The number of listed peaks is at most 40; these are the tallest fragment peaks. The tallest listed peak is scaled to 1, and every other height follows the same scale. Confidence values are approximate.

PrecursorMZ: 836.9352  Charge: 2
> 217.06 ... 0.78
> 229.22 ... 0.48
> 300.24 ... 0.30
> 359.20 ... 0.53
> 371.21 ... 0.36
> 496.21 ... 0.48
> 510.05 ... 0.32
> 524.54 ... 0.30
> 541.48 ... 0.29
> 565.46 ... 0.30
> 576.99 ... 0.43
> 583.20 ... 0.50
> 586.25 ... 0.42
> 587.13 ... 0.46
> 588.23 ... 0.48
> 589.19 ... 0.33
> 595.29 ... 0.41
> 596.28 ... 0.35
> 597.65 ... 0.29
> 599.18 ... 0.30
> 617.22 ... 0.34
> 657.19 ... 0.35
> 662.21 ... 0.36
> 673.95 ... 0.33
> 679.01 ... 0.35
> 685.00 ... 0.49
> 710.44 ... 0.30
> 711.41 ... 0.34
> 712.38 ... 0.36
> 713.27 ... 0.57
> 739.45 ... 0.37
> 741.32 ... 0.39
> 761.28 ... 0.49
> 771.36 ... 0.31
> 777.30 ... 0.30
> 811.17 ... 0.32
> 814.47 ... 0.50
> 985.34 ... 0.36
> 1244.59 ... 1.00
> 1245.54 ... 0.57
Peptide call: ALADLVESADSGDVLVV (fairly confident)
Precursor error: -0.5 ppm
Measured neutral mass: 1671.856 Da
Cleavage: one end was not made by the enzyme
Order not fixed by the main ion series: A1-D4, L5-V6, S8-D10, S11-D13, V14-L15
Marked peaks:
m/z 1244.59: b13
m/z 217.06: y2
m/z 1245.54: b13 M+1
m/z 583.20: b6
m/z 712.38: b7
m/z 985.34: b10
m/z 371.21: b4
m/z 565.46: b6-18

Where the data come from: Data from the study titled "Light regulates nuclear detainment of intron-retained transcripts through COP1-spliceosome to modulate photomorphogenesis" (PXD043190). The sample was obtained from Arabidopsis thaliana. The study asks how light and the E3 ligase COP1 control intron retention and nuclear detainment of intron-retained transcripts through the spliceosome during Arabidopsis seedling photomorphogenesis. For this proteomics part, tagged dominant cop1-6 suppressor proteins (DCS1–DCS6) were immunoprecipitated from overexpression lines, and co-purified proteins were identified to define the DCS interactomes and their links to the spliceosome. Immunoprecipitation of tagged DCS proteins, on-bead Lys-C/trypsin digestion, StageTip cleanup; Easy-nLC 1200 with a 35 cm C18 column, 75 min gradient; Orbitrap Eclipse DDA with HCD fragmentation and ion-trap MS2. Experimental condition: genotype: DCS5 overexpression (YFP tag); treatment: immunoprecipitation bait DCS5 (YFP tag). Proteins were subjected to digestion with trypsin. Ions fragmented via HCD. Expect fragment mass errors of up to 0.5 m/z.